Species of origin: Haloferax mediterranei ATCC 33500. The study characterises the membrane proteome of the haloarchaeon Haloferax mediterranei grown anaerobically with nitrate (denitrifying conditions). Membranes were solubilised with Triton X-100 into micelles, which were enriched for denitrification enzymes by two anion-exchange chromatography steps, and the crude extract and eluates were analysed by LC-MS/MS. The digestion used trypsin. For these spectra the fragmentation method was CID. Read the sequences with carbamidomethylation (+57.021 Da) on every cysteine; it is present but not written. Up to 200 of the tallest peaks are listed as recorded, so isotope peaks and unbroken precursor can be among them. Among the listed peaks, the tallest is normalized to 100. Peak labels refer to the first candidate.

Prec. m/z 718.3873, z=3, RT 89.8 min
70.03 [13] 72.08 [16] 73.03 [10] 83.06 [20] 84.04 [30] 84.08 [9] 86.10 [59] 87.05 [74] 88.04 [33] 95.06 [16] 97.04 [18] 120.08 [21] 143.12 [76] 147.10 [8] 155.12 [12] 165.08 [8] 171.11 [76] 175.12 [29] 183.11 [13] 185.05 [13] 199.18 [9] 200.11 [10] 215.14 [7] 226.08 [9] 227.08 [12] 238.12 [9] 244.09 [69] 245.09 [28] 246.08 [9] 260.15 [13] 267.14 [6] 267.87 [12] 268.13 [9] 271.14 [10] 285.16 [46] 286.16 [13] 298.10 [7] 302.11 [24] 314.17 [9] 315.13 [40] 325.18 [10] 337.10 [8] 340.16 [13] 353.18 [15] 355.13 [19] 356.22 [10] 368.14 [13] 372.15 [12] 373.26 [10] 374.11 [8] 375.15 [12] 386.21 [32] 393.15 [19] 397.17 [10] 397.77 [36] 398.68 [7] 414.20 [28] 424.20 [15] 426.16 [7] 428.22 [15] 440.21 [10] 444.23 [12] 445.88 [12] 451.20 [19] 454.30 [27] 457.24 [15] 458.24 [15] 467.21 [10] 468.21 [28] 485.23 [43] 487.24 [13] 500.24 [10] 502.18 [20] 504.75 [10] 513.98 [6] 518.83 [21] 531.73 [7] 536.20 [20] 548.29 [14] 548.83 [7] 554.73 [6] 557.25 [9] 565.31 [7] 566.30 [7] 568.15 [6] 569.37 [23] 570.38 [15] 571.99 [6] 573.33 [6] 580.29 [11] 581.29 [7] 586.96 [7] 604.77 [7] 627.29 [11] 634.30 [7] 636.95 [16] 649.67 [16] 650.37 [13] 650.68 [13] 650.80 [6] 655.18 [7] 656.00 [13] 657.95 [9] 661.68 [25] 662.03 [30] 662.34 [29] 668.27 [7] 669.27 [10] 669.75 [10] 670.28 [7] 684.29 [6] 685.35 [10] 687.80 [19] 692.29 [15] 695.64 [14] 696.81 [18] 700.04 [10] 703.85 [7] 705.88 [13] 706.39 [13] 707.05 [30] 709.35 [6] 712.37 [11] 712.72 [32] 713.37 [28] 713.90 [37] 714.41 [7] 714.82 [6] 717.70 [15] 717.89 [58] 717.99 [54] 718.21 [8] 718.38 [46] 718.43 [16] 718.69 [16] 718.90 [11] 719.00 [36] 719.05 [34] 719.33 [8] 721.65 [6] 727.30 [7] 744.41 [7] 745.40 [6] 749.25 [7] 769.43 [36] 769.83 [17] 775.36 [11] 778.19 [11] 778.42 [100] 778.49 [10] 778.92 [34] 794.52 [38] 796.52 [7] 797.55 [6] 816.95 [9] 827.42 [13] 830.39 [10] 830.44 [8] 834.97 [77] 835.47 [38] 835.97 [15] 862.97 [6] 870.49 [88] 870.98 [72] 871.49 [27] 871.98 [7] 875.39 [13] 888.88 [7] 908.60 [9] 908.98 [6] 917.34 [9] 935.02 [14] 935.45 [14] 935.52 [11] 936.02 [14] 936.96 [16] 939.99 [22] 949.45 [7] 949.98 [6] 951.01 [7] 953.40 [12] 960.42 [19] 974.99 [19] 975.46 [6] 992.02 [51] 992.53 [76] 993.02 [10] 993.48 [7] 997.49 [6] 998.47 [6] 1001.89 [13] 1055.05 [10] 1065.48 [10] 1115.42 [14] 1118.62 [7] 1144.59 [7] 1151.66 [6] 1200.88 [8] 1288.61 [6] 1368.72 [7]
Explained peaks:
  72.08 imm(V)
  84.04 imm(E-H2O)
  86.10 imm(L/I)
  87.05 imm(N)
  88.04 imm(D)
  120.08 imm(F)
  143.12 a2
  171.11 b2
  175.12 y1
  226.08 internal-NE-H2O
  244.09 internal-NE
  267.14 b3-H2O
  268.13 b3-NH3
  285.16 b3
  286.16 b3 M+1
  314.17 internal-EAL
  373.26 y3
  397.17 b4-NH3
  397.77 y7^2
  414.20 b4
  457.24 a5
  468.21 b5-NH3
  485.23 b5
  518.83 y9^2
  569.37 y5
  570.38 y5 M+1
  661.68 y17^3
  709.35 b7-H2O
  712.72 precursor-NH3^3
  713.90 y12^2
  714.41 y12^2 M+1
  769.43 y13-H2O^2
  778.42 y13^2
  778.92 y13^2 M+1
  794.52 y7
  834.97 y14^2
  835.47 y14^2 M+1
  835.97 y14^2 M+2
  870.49 y15^2
  870.98 y15^2 M+1
  871.49 y15^2 M+2
  935.02 y16^2
  935.52 y16^2 M+1
  936.02 y16^2 M+2
  992.02 y17^2
  992.53 y17^2 M+1
  1151.66 y10
Matches: {"GINEALEQFDEIPKPVVVR": 0.99}
PTMs: none
Chemical formula: C97H157N25O30
Theoretical neutral mass: 2152.1528 Da
Precursor mass error: -5.9 ppm
Explained intensity: 45%
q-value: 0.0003
Source protein: Succinate--CoA ligase [ADP-forming] subunit beta (sucC, I3R7E5)
Residues: 323-341
Organism: Haloferax mediterranei
Precursor neutral mass: 2152.140 Da